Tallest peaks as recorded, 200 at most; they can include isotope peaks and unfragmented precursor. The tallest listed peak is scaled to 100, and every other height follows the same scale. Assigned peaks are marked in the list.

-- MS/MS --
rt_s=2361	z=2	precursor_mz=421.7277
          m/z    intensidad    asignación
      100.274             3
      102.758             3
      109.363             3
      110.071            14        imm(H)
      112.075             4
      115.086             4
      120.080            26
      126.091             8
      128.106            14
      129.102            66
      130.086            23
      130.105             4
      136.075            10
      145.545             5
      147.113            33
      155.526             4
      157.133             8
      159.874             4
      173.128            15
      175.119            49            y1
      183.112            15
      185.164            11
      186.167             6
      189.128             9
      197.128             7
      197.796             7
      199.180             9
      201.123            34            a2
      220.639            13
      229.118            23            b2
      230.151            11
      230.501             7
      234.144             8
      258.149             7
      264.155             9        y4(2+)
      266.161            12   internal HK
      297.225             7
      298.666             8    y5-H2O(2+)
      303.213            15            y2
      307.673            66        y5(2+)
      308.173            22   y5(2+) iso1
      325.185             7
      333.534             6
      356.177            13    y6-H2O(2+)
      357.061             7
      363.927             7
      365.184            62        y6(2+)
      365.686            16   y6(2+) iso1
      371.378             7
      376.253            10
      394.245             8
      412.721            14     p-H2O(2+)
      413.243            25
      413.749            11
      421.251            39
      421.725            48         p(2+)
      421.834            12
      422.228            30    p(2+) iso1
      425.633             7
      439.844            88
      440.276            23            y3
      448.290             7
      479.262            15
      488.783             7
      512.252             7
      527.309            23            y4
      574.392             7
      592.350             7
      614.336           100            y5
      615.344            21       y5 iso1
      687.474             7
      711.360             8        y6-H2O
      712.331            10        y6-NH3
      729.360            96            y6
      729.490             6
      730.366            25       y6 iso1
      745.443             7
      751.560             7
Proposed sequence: LDSSHKR
Probability correct: 0.99
Competing matches: none
Monoisotopic mass: 841.4406 Da | Error: +0.3 ppm | Bonds covered: 6 of 6 | Order taken from the database: none

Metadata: Experimental condition: run type: standard. Fragmented by HCD. The sample consists of synthetic peptides.